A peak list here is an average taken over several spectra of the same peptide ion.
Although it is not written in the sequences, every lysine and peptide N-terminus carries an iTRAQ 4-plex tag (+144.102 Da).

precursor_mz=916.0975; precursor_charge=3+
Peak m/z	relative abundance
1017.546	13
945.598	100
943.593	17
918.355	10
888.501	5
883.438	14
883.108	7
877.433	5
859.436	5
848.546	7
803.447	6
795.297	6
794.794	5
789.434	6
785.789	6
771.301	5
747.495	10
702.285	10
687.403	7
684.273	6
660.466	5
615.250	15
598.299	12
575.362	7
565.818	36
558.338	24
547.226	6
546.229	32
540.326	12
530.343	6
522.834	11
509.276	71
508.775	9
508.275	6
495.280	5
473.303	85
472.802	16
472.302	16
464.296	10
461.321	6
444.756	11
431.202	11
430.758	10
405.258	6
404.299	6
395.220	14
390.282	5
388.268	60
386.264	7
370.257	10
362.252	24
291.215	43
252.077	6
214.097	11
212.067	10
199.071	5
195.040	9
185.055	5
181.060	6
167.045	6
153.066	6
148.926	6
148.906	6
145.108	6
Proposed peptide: DGNDS[Phospho]SSEELDNTNVPTSKPK - 75% / DGNDSS[Phospho]SEELDNTNVPTSKPK - 15% / DGNDSSS[Phospho]EELDNTNVPTSKPK - 10%
Ions assigned (top candidate): 145.11: tag ion, 291.22: y1, 370.26: y2-H2O, 388.27: y2, 431.20: b3, 464.30: y6-H2O++, 473.30: y6++, 522.83: y7++, 546.23: b4, 547.23: b4 isotope, 558.34: int PTSK, 615.25: b5-H3PO4, 660.47: y3, 687.40: y10++, 702.29: b6-H3PO4, 747.50: y4, 848.55: y5, 883.44: parent-H3PO4+++, 918.36: b8-H3PO4, 945.60: y6

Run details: Source species: Plasmodium falciparum. Fragmented using HCD.